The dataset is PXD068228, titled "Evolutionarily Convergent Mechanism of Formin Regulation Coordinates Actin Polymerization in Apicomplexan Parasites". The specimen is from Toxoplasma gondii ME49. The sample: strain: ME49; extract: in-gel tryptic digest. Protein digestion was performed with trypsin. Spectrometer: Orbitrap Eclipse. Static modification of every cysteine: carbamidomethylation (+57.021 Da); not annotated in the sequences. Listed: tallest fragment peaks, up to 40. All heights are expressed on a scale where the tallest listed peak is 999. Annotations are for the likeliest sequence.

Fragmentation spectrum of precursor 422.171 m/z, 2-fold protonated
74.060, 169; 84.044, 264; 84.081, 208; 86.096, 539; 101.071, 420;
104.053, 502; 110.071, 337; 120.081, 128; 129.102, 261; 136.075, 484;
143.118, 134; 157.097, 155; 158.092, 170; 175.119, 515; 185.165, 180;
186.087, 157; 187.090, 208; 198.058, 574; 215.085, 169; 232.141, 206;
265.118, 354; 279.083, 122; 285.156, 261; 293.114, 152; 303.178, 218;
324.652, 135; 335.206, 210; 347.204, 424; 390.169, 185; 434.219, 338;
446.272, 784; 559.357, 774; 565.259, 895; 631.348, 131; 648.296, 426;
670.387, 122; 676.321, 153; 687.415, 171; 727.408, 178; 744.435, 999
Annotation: y(1) 175.12, y(2) 232.14, y(3) 303.18, y(4) 434.22, y(5) 565.26, b(2) 279.08, y(1)-NH3 158.09, b(2)-CH4SO 215.09, precursor-CH4SO^2 390.17, immonium M 104.05
Best candidate: M[Oxidation]MMMAGR
Assignment confidence: toss-up
Alternative assignments: MM[Oxidation]MMAGR (toss-up)
Too few site-determining ions to place the modification firmly.
Protein: ADP/ATP translocase (TGME49_249900, A0A125YLS6)
Protein positions: 255-261
Organism: Toxoplasma gondii